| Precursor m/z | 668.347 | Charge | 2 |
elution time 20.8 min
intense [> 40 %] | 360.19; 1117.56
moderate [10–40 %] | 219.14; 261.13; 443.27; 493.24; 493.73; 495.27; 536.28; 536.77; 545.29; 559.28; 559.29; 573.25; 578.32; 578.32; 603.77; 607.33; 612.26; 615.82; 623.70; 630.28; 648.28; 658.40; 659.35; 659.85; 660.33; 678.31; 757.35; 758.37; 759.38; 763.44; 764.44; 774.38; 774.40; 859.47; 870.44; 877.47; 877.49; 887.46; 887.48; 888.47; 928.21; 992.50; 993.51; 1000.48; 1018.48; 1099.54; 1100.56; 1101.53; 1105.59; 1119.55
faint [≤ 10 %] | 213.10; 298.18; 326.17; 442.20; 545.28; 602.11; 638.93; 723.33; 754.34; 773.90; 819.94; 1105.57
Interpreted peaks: y2 (219.14) | b3-H2O (326.17) | int(PYV) (360.19) | b10++ (559.28) | b5 (573.25) | y5 (578.32) | b6-H2O (612.26) | b11++ (615.82) | b6 (630.28) | b7 (758.37) | y7 (763.44) | y8-H2O (859.47) | y8 (877.47) | y9 (992.50) | b9-H2O (1000.48) | b9 (1018.48) | b10-H2O (1099.54) | y10 (1105.59) | b10 (1117.56)
Assignment: ETLDNGKPYVIS
Est. probability: 0.99
Lower-ranked matches: none
Elemental formula: C59H94N14O21
Matched intensity: 41%
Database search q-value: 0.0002
Protein match: Aldehyde dehydrogenase, mitochondrial (Aldh2, P47738)
Location: 125-136
Protein's organism: Mus musculus
Order not fixed by the main ion series: E1-T2, P8-Y9

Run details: The biological source of the sample is Mus musculus. Sample conditions: material: liver; extract: endogenous peptide extract. These peptides were analyzed without prior protease digestion. Run on timsTOF HT.